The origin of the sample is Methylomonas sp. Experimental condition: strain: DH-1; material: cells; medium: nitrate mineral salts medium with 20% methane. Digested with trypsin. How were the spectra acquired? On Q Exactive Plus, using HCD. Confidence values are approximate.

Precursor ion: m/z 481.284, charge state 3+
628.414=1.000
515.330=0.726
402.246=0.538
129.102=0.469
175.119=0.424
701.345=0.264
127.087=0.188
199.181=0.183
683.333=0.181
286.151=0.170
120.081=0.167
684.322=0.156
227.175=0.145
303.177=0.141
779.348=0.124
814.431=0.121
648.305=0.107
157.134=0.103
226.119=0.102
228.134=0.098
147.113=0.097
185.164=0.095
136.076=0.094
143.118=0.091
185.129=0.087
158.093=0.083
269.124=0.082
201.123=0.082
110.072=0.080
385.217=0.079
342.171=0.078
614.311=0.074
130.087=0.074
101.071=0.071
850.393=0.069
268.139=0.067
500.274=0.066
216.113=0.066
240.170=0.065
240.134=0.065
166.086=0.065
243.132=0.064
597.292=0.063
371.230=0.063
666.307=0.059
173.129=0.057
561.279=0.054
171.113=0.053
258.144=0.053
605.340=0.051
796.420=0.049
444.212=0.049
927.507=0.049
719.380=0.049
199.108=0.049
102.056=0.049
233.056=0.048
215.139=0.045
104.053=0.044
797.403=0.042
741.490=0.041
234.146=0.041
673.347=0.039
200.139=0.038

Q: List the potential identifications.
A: KELENSILLVQR
Conf.: confident
Lower-ranked matches: none

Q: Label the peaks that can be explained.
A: Imm-Q (101.071) | Imm-E (102.056) | y1-NH3 (158.093) | int(SI-CO) (173.129) | y1 (175.119) | int(IL-CO) (199.181) | int(VQ-CO) (200.139) | int(SI) (201.123) | int(EL-CO) (215.139) | int(IL) (227.175) | int(VQ) (228.134) | b2-H2O (240.134) | int(EL) (243.132) | b2 (258.144) | y2-NH3 (286.151) | y2 (303.177) | b6-H2O(2+) (342.171) | b3 (371.230) | y3-NH3 (385.217) | y3 (402.246) | int(LENS) (444.212) | b4 (500.274) | y4 (515.330) | b5-NH3 (597.292) | b5 (614.311) | y5 (628.414) | a6 (673.347) | b6-H2O (683.333) | b6-NH3 (684.322) | b6 (701.345) | b7-H2O (796.420) | b7-NH3 (797.403) | b7 (814.431) | b8 (927.507)

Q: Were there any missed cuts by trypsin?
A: The chain stayed uncut after K1, which makes 1.

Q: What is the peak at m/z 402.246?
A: The identity of the m/z 402.246 peak is y3: the last 3 residues (VQR), charge 1+.